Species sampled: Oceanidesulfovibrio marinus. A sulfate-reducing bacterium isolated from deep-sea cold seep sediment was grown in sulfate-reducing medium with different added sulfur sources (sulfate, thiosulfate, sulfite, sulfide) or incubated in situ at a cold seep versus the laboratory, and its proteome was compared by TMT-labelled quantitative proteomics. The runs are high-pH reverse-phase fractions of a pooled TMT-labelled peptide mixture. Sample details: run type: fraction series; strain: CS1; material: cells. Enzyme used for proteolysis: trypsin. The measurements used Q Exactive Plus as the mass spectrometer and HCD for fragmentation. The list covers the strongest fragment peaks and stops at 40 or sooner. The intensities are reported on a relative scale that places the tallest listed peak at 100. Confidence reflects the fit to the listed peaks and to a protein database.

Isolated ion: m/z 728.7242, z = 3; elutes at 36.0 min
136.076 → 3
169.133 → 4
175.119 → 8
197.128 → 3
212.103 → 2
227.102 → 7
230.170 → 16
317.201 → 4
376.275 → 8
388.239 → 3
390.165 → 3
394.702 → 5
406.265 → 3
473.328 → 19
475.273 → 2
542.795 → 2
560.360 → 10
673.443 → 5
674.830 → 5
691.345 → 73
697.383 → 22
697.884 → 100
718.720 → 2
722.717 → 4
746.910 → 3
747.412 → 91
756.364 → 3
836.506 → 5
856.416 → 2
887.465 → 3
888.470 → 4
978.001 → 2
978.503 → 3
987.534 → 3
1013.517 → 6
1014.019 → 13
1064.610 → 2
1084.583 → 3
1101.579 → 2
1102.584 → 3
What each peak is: 136.076: imm Y, 169.133: internal PV-CO, 197.128: internal PV, 212.103: internal NP, 230.170: intact tag, 317.201: b1, 376.275: y1, 388.239: b2, 473.328: y2, 475.273: b3, 542.795: y7(2+), 560.360: y3, 673.443: y4, 691.345: b5, 722.717: precursor-H2O(3+), 747.412: y11(2+), 836.506: y5, 887.465: b7, 987.534: y6, 1084.583: y7
Candidates:
* [TMT6plex]-SASTDPVVNPEYISPK[TMT6plex] plus a sodium ion in place of a proton (+21.982 Da), site not determined, 90%
Protein match: Adenylyl-sulfate reductase subunit alpha (DQK91_00230, A0A6P1ZPA3) | Taxon: Oceanidesulfovibrio marinus | Observed mass: 2183.151 Da